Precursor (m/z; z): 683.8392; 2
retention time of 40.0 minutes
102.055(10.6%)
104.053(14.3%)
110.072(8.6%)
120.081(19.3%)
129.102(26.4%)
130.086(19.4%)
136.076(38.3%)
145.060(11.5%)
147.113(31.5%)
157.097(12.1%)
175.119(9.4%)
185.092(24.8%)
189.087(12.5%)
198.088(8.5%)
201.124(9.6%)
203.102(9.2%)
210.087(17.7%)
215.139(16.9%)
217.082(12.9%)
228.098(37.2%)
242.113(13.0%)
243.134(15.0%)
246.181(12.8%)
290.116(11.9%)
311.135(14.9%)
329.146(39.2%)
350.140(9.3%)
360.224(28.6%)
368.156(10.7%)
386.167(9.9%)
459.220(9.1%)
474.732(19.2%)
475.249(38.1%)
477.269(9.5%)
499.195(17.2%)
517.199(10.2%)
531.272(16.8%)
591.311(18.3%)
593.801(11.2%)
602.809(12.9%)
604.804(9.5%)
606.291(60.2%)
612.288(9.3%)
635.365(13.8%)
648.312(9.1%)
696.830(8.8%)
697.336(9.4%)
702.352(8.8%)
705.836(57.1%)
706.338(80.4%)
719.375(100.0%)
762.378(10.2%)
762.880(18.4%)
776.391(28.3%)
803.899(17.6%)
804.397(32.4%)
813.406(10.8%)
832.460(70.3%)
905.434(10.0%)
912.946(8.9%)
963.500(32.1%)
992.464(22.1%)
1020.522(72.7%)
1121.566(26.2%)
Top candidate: GSTTGMILMDNVK, probability 0.99
Mods: none
Mass error: +0.5 ppm
Explained intensity: 51%
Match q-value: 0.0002
From protein: glutaryl-CoA dehydrogenase (ETF) (PSYICH_LOCUS12189, A0A9P0D6V2)
Residues: 249-261
Annotated peaks:
102.055(10.6%) (unknown)
104.053(14.3%) (Imm-M)
110.072(8.6%) (unknown)
120.081(19.3%) (unknown)
129.102(26.4%) (y1-H2O)
130.086(19.4%) (y1-NH3)
136.076(38.3%) (unknown)
145.060(11.5%) (b2)
147.113(31.5%) (y1)
157.097(12.1%) (unknown)
175.119(9.4%) (unknown)
185.092(24.8%) (int. TT-H2O)
189.087(12.5%) (int. ST)
198.088(8.5%) (unknown)
201.124(9.6%) (unknown)
203.102(9.2%) (int. TT)
210.087(17.7%) (unknown)
215.139(16.9%) (unknown)
217.082(12.9%) (unknown)
228.098(37.2%) (b3-H2O)
242.113(13.0%) (unknown)
243.134(15.0%) (unknown)
246.181(12.8%) (y2)
290.116(11.9%) (int. TGM)
311.135(14.9%) (unknown)
329.146(39.2%) (b4-H2O)
350.140(9.3%) (unknown)
360.224(28.6%) (y3)
368.156(10.7%) (unknown)
386.167(9.9%) (b5-H2O)
459.220(9.1%) (unknown)
474.732(19.2%) (unknown)
475.249(38.1%) (y4)
477.269(9.5%) (unknown)
499.195(17.2%) (unknown)
517.199(10.2%) (unknown)
531.272(16.8%) (unknown)
591.311(18.3%) (unknown)
593.801(11.2%) (unknown)
602.809(12.9%) (y11-H2O(2+))
604.804(9.5%) (unknown)
606.291(60.2%) (y5)
612.288(9.3%) (unknown)
635.365(13.8%) (unknown)
648.312(9.1%) (unknown)
696.830(8.8%) (unknown)
697.336(9.4%) (unknown)
702.352(8.8%) (y6-NH3)
705.836(57.1%) (unknown)
706.338(80.4%) (unknown)
719.375(100.0%) (y6)
762.378(10.2%) (unknown)
762.880(18.4%) (unknown)
776.391(28.3%) (unknown)
803.899(17.6%) (unknown)
804.397(32.4%) (unknown)
813.406(10.8%) (unknown)
832.460(70.3%) (y7)
905.434(10.0%) (unknown)
912.946(8.9%) (unknown)
963.500(32.1%) (y8)
992.464(22.1%) (unknown)
1020.522(72.7%) (y9)
1121.566(26.2%) (y10)

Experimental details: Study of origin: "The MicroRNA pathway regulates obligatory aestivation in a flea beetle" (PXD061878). Material from Psylliodes chrysocephalus was analysed. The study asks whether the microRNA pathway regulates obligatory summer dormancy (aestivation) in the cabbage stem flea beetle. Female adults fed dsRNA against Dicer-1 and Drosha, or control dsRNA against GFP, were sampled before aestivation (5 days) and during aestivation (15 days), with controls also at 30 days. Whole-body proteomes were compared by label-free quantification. The sample: material: whole body, adult females (pool of 4). Digestion of the proteins employed trypsin. Instrument used: Q Exactive. Fragmentation used: HCD.